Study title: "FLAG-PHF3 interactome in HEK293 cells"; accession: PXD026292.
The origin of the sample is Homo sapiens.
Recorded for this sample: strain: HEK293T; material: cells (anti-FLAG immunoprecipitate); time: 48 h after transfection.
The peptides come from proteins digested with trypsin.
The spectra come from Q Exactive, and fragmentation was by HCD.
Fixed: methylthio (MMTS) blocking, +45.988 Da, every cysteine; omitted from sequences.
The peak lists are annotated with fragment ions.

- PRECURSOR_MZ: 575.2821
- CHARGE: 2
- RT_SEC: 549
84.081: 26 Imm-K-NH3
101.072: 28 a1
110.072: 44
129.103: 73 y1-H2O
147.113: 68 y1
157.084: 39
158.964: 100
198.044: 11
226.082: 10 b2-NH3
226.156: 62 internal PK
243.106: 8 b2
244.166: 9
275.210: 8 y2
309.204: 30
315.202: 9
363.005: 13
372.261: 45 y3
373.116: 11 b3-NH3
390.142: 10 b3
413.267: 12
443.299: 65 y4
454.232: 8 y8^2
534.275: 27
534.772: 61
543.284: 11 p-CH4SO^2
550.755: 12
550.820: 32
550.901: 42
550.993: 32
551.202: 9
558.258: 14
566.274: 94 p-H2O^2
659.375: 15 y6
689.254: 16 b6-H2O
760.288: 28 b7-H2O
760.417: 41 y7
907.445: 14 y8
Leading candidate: QNM[Oxidation]TTDAPKK, almost certain, 99%
Elemental formula: C46H80N14O18S
Calculated mass: 1148.5496 Da
Matched intensity: 56%
Backbone bonds with an ion: 7 of 9
Protein: PHD finger protein 3 (PHF3, Q92576)
Residues: 499-508
Measured neutral mass: 1148.550 Da